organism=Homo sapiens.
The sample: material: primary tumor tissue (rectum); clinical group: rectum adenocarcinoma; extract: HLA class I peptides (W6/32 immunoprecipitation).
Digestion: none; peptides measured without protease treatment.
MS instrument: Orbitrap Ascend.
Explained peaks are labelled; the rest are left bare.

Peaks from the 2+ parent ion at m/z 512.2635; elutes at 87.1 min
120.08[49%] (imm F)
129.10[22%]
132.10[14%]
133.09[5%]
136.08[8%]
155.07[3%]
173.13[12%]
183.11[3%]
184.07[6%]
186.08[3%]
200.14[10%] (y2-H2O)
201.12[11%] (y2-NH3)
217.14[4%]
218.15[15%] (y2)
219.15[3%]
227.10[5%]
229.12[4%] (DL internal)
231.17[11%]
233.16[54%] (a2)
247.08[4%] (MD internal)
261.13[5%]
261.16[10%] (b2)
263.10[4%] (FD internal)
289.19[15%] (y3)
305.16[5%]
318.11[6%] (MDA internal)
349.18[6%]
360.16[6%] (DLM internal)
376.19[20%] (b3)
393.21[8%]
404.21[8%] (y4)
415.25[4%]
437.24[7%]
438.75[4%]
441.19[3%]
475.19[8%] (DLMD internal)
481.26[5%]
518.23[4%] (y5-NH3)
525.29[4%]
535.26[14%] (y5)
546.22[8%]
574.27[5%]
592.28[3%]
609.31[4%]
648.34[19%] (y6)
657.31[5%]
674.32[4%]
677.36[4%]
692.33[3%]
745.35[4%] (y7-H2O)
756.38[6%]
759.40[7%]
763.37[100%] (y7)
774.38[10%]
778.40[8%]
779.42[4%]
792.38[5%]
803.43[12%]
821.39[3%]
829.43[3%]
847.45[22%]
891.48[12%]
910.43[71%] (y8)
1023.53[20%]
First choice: IFDLMDAKA, firm
PTMs: none
Formula: C46H74N10O14S
Monoisotopic mass: 1022.5107 Da
Precursor mass error: +1.7 ppm
Explained intensity: 59%
Backbone bonds with an ion: 7 of 8
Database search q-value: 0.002
From protein: Serine/threonine-protein kinase Nek7 (NEK7, Q8TDX7)
Residues whose order the peaks leave open: K8-A9